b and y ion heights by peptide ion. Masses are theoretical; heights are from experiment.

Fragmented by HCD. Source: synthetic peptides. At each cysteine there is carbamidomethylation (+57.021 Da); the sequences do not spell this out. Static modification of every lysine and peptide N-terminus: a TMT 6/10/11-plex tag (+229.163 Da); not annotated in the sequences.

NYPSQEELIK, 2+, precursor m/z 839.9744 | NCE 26
507.276 10000 <b2>
1172.672 9102 <y8>
376.276 7500 <y1>
344.213 5498 <b1>
1303.673 3301 <b9>
1190.589 2300 <b8>
489.360 2100 <y2>
1077.505 1801 <b7>
602.444 1700 <y3>
1335.736 1700 <y9>
731.486 1600 <y4>
668.372 1200 <y9^2+>
819.420 1000 <b5>
860.529 900 <y5>
948.462 900 <b6>
691.361 700 <b4>
988.588 600 <y6>
604.329 500 <b3>
1075.620 500 <y7>
586.840 300 <y8^2+>

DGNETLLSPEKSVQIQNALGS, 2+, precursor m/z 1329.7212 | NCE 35
979.036 10000 <b14^2+>
1192.147 6099 <b18^2+>
972.520 5200 <b7>
1156.629 5200 <b17^2+>
345.197 5000 <b1>
859.436 4399 <b6>
1099.607 4199 <b16^2+>
1059.552 4099 <b8>
915.006 3899 <b13^2+>
746.352 3301 <b5>
1035.578 3301 <b15^2+>
865.472 2400 <b12^2+>
645.304 2000 <b4>
1248.689 2000 <b19^2+>
821.956 1700 <b11^2+>
1599.890 1600 <y13>
1277.200 1500 <b20^2+>
516.262 1200 <b3>
1157.626 1100 <y20^2+>
1686.922 900 <y14>
1285.647 800 <b10>
402.219 600 <b2>

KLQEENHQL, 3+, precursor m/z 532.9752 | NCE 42
600.853 10000 <b6^2+>
543.832 6699 <b5^2+>
479.310 2800 <b4^2+>
414.789 1700 <b3^2+>
294.218 800 <b1^2+>
350.760 800 <b2^2+>
1200.699 700 <b6>
132.102 600 <y1>
669.383 500 <b7^2+>
1086.656 400 <b5>
260.160 300 <y2>
587.428 300 <b1>
700.512 300 <b2>
828.571 300 <b3>
957.613 300 <b4>
397.219 200 <y3>

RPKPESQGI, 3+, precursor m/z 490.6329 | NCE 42
132.102 10000 <y1>
386.271 8839 <b1>
577.358 6948 <b6^2+>
189.123 6526 <y2>
533.842 5894 <b5^2+>
641.388 3998 <b7^2+>
193.639 3474 <b1^2+>
420.795 2631 <b3^2+>
483.324 2526 <b2>
669.898 2420 <b8^2+>
630.309 1474 <y6>
1084.620 947 <y8>

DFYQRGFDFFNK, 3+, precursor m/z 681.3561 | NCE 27
629.806 10000 <b8^2+>
784.456 3201 <y4>
470.248 1000 <b5^2+>
345.197 800 <b1>
490.319 800 <y2>
637.387 600 <y3>
849.435 600 <y11^2+>
376.276 500 <y1>
703.341 400 <b9^2+>
776.875 300 <b10^2+>
655.329 200 <b3>
833.896 200 <b11^2+>
899.482 200 <y5>
1103.572 200 <y7>
392.731 100 <y4^2+>
492.266 100 <b2>
572.293 100 <b7^2+>

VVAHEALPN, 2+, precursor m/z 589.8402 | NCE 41
499.344 10000 <b3>
383.226 7700 <b5^2+>
318.705 7402 <b4^2+>
230.114 6602 <y2>
765.446 3401 <b5>
418.745 3101 <b6^2+>
428.307 2800 <b2>
636.403 2700 <b4>
836.483 1801 <b6>
329.239 1400 <b1>
133.061 700 <y1>
343.198 200 <y3>
949.567 100 <b7>

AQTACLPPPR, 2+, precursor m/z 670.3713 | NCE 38
761.381 10000 <b5>
466.277 9902 <y4>
874.465 8198 <b6>
301.207 4299 <b1>
601.351 3401 <b4>
429.266 3301 <b2>
175.119 2900 <y1>
1039.535 2400 <y9>
369.224 2300 <y3>
911.477 2100 <y8>
530.314 2000 <b3>
272.172 1700 <y2>
810.429 1600 <y7>
739.392 1300 <y6>
579.361 1100 <y5>
971.518 400 <b7>
1068.571 300 <b8>

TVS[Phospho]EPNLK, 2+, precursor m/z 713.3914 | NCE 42
700.456 10000 <y4>
376.276 9600 <y1>
331.218 7900 <b1>
430.286 3301 <b2>
489.360 2700 <y2>
603.403 1100 <y3>
829.498 1100 <y5>

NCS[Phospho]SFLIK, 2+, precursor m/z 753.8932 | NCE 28
376.276 10000 <y1>
836.544 4299 <y5>
489.360 3000 <y2>
344.213 2500 <b1>
602.444 2000 <y3>
504.244 1801 <b2>
1131.511 1700 <b7>
749.512 1500 <y4>
1018.427 1100 <b6>
905.343 800 <b5>
1003.543 500 <y6>